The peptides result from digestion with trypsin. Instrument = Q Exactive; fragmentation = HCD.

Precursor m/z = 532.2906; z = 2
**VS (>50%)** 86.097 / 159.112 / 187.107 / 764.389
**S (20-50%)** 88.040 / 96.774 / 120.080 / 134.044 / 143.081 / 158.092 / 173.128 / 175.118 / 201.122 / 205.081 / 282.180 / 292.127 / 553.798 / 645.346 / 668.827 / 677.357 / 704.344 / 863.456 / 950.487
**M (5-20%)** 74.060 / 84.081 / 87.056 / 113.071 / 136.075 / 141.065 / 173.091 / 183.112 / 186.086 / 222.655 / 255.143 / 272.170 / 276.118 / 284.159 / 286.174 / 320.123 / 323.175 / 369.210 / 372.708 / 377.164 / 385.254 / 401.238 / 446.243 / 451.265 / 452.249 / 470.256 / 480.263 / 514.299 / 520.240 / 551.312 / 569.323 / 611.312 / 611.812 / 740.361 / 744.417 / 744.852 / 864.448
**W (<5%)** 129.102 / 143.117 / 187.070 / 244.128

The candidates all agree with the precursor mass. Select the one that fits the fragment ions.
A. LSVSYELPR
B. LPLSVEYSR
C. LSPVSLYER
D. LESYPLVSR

Chosen: A (LSVSYELPR).

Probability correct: 0.99
Assignments:
- 764.389: y6
- 86.097: L/I immonium
- 201.122: b2
- 863.456: y7
- 677.357: y5
- 158.092: y1-NH3
- 950.487: y8
- 175.118: y1
- 173.128: a2
- 282.180: b3-H2O
- 514.299: y4
- 183.112: b2-H2O
- 272.170: y2
- 385.254: y3
- 255.143: y2-NH3
- 136.075: Y immonium
- 369.210: b4-H2O